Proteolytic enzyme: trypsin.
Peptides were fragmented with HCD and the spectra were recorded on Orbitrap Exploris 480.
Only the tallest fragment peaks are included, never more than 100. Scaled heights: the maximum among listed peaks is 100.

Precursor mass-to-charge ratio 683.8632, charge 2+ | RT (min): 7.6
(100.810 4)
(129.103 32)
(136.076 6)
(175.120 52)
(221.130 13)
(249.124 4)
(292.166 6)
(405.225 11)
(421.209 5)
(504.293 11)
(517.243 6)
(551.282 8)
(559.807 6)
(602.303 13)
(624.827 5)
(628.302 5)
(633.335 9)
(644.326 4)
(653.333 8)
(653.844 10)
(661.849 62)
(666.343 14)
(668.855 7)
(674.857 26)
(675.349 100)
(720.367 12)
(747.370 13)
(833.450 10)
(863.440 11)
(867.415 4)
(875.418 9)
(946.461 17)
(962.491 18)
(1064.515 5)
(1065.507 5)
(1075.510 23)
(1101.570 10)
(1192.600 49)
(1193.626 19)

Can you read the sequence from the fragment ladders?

The precursor's neutral mass is 1365.712 Da, given m/z 683.8632 and charge 2+.

From the C-terminus, the y series, with water plus one proton (19.018) as its origin:
y1 175.120: +156.102 = R
y 504.293: +329.173 = a gap (residues unknown)
y 633.335: +129.042 = E
y 720.367: +87.032 = S
y 833.450: +113.083 = L/I
y 962.491: +129.041 = E
Taking the last y ion from MH+ leaves 404.23 = a gap (residues unknown)

Series: b; read from: N-terminus; start: a proton (1.007):
b2 249.124: +248.117 = a gap that may be F + T (this step gives no order)
b3 405.225: +156.101 = R
b 863.440: +458.215 = a gap (residues unknown)
b 1064.515: +201.075 = a gap that may be N + S (this step gives no order)
b 1192.600: +128.085 = K
Gap from the last b ion to MH+ - H2O: 156.11 = R

Result: [248.117]RELSE[201.075]KR, incomplete where a mass is shown. Any L could be I.

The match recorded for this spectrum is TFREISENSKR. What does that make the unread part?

TF accounts for the 248.117 gap (calc. 248.116).
NS accounts for the 201.075 gap (calc. 201.075).
Its calculated mass is 1365.700 Da, and the precursor gives 1365.712.

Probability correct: 99%
Fragment matches: 175.120 (y1), 221.130 (a2), 249.124 (b2), 405.225 (b3), 504.293 (y4), 517.243 (b4-NH3), 551.282 (y9-NH3^2), 559.807 (y9^2), 624.827 (y10-NH3^2), 633.335 (y5), 674.857 (parent-H2O^2), 675.349 (parent-NH3^2), 720.367 (y6), 833.450 (y7), 863.440 (b7), 962.491 (y8), 1064.515 (b9), 1101.570 (y9-NH3), 1192.600 (b10)
Likely interfering peptide: YKEAQGGIEESR/2 at m/z 683.84, with 292.166 (b2), 421.209 (b3), 747.370 (y7), 946.461 (y9), 1075.510 (y10)